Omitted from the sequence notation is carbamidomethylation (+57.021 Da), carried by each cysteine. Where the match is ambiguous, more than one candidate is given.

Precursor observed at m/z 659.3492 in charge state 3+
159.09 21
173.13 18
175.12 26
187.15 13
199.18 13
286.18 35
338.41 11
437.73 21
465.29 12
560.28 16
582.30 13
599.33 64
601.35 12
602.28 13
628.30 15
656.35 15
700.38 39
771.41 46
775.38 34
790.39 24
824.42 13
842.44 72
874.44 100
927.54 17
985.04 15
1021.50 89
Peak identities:
874.44  b7
1021.50  b8
842.44  y8
599.33  y5
771.41  y7
700.38  y6
775.38  b6
175.12  y1
437.73  b7^2
628.30  b5
582.30  y5-NH3
Top hit: RQDIDFVFLAATPQQAR
Estimated probability: 99%
Alternative assignments: none
PTMs: none | Elemental formula: C88H138N26O26 | Precursor error: -0.9 ppm | Bonds covered: 9 of 16 | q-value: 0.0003 | Measured neutral mass: 1975.026 Da | Stretches of unproven order: R1-D5, P13-A16

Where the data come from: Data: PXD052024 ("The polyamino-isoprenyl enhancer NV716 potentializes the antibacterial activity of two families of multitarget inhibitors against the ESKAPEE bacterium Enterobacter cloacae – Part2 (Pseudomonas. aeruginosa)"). Organism of origin: Pseudomonas aeruginosa BWHPSA046. Recorded for this sample: strain: PAO1; material: total cell lysate; extract: streptavidin enrichment of desthiobiotin-clicked proteins. Proteins were cut into peptides with trypsin. Spectra from Q Exactive Plus. Charge deconvolution was applied to those fragments whose charge was readable.